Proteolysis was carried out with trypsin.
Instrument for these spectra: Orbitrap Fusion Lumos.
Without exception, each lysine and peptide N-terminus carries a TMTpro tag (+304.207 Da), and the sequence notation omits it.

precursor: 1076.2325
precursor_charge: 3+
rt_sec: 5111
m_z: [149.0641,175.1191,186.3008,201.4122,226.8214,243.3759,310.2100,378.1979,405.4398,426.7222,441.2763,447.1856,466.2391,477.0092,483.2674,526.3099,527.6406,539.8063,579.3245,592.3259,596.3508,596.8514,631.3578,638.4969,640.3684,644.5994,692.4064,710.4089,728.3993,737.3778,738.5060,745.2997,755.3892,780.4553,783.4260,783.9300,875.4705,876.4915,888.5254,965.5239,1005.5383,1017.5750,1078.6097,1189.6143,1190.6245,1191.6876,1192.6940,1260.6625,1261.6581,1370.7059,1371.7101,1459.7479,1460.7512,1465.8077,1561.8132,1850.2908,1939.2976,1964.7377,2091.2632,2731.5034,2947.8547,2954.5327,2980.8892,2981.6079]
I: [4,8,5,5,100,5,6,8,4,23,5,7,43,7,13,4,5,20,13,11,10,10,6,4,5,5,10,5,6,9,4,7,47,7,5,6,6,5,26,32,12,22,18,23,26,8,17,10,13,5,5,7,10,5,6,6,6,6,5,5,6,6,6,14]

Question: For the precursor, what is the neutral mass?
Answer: It comes to 3225.676 Da, via (m/z − 1.00728) × 3.

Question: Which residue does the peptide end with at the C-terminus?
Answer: R, arginine.

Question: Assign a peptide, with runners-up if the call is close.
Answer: AESYPLLLSADTTTAQAGDEPVLIYQR
Assignment confidence: near certain
Not ruled out: none

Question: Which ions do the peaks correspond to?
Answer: 175.1191 y1, 310.2100 int. PVL, 466.2391 y3, 579.3245 y4, 592.3259 b3, 692.4064 y5, 737.3778 b4-H2O, 755.3892 b4, 888.5254 y7, 965.5239 b6, 1017.5750 y8, 1078.6097 b7, 1189.6143 y10, 1190.6245 y10 iso1, 1191.6876 b8, 1260.6625 y11, 1261.6581 y11 iso1, 1370.7059 y12-H2O, 1371.7101 y12-H2O iso1, 1459.7479 y13, 1460.7512 y13 iso1

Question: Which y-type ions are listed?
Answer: y1, y3, y4, y5, y7, y8, y10, y11 and y13.

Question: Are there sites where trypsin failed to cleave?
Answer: Missed sites: 0.